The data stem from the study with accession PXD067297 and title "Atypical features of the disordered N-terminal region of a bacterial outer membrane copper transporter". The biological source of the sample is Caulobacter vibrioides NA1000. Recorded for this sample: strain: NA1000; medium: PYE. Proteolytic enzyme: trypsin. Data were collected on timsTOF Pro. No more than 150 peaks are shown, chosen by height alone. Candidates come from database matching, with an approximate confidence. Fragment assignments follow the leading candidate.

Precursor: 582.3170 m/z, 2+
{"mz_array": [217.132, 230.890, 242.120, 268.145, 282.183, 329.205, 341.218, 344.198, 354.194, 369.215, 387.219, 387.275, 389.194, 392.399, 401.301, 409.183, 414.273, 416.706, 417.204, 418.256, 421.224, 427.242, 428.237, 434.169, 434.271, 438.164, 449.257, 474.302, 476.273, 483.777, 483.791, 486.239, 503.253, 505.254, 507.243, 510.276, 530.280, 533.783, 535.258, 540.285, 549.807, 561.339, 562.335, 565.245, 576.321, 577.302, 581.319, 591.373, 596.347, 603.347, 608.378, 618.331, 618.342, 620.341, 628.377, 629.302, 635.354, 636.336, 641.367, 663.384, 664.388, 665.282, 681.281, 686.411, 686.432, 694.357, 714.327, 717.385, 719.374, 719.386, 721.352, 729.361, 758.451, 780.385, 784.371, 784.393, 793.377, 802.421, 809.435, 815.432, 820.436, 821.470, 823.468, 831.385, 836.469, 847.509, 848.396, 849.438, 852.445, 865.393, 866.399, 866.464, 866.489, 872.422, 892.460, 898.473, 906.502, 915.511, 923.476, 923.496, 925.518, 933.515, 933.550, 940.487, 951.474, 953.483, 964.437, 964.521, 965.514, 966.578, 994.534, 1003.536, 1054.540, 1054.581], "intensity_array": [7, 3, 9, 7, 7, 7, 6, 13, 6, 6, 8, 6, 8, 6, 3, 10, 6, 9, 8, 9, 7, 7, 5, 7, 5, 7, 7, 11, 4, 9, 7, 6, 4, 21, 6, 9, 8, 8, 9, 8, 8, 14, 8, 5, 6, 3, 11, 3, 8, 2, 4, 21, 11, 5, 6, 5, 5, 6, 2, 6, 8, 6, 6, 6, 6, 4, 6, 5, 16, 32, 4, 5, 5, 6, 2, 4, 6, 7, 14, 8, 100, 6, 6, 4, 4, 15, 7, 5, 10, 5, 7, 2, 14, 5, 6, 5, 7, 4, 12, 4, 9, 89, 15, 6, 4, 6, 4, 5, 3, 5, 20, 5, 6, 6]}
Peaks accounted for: 505.254 = y4+; 618.342 = y5+; 719.386 = y6+; 820.436 = y7+; 933.515 = y8+; 344.198 = b3+; 802.421 = y7-H2O+; 915.511 = y8-H2O+; 427.242 = b4-H2O+; 641.367 = b6-H2O+
Putative peptide: VMITTLAVC[Carbamidomethyl]R
Est. probability: 0.99
Elemental formula: C49H90N14O14S2; Monoisotopic mass: 1162.6202 Da; Precursor mass error: -0.7 ppm; Bonds covered: 5 of 9; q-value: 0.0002; Protein: Polyketide cyclase/lipid transport protein (CCNA_02117, A0A0H3CB55); Position in protein: 83-92; Organism: Caulobacter vibrioides; Precursor neutral mass: 1162.619 Da
Probable co-eluting peptide: GLAGGFTSSIVR [z=2] - 474.302 = y4+; 561.339 = y5+; 923.496 = y9+; 994.534 = y10+